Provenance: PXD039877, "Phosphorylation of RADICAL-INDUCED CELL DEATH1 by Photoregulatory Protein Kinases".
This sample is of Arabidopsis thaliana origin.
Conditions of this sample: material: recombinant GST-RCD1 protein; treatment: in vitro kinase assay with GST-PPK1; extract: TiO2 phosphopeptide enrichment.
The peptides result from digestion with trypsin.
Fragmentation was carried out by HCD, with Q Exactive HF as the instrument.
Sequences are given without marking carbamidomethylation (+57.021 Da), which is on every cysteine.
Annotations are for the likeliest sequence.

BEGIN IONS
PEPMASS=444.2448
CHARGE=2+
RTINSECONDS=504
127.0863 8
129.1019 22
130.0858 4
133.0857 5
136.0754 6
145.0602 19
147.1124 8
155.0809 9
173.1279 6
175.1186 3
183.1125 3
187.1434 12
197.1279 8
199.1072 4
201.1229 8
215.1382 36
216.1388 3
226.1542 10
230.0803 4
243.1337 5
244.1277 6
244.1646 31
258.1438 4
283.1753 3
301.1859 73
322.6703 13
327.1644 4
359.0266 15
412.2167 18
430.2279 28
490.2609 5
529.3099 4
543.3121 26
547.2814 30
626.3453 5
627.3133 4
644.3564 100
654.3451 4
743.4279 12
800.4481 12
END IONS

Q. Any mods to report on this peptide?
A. No, there is none to report.

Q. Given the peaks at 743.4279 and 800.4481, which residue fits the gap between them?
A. Delta = 57.0202; match: glycine (G) (residue mass 57.0215).

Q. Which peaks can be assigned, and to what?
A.
147.1124: y1 +K
244.1646: y2 +P
301.1859: y3 +G
430.2279: y4 +E
543.3121: y5 +L
644.3564: y6 +T
743.4279: y7 +V
800.4481: y8 +G
145.0602: b2 +SG
244.1277: b3 +V
129.1019: y1-H2O
130.0858: y1-NH3
226.1542: y2-H2O
283.1753: y3-H2O
412.2167: y4-H2O
626.3453: y6-H2O
327.1644: b4-H2O
127.0863: internal GP-CO
155.0809: internal GP
173.1279: internal VT-CO
183.1125: internal VT-H2O
187.1434: internal TL-CO
197.1279: internal TL-H2O
201.1229: internal VT
215.1382: internal TL
243.1337: internal LE
258.1438: internal GVT

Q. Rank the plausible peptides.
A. SGVTLEGPK
Estimated confidence: 0.99

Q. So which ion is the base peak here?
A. m/z 644.3564 is y6: the last 6 residues (TLEGPK), charge 1+.

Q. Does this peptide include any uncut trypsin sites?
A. No.

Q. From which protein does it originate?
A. Inactive poly [ADP-ribose] polymerase RCD1 (RCD1, Q8RY59), residues 467 to 475; it is shared, with other genes numbering 4.